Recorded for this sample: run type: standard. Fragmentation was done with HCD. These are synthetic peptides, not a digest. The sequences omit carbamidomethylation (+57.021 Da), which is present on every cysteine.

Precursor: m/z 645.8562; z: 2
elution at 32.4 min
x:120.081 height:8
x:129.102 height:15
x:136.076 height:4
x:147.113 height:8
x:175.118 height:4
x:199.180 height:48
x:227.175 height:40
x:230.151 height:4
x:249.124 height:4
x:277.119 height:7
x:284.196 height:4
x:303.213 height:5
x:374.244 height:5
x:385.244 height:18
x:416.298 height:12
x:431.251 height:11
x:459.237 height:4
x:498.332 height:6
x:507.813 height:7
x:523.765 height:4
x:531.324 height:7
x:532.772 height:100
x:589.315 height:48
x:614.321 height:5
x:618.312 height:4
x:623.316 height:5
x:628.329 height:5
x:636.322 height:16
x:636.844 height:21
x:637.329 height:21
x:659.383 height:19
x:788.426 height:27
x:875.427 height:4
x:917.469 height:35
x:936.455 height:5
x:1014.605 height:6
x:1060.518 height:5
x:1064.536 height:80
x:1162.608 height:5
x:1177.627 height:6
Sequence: ILFEEQDLRK
Est. probability: 99%
Mods: none
Formula: C58H95N15O18
Error: -0.1 ppm
Backbone bonds with an ion: 9 of 9
Order not shown by the fragments: none
Labelled peaks:
  532.772 y8++
  1064.536 y8+
  199.180 a2+
  589.315 y9++
  227.175 b2+
  917.469 y7+
  788.426 y6+
  659.383 y5+
  129.102 y1-H2O+
  416.298 y3+
  147.113 y1+
  120.081 imm F
  277.119 int(FE)
  531.324 y4+
  1177.627 y9+
  374.244 b3+
  303.213 y2+
  614.321 b5-H2O+
  523.765 y8-H2O++
  249.124 int(FE-CO)
  459.237 y7++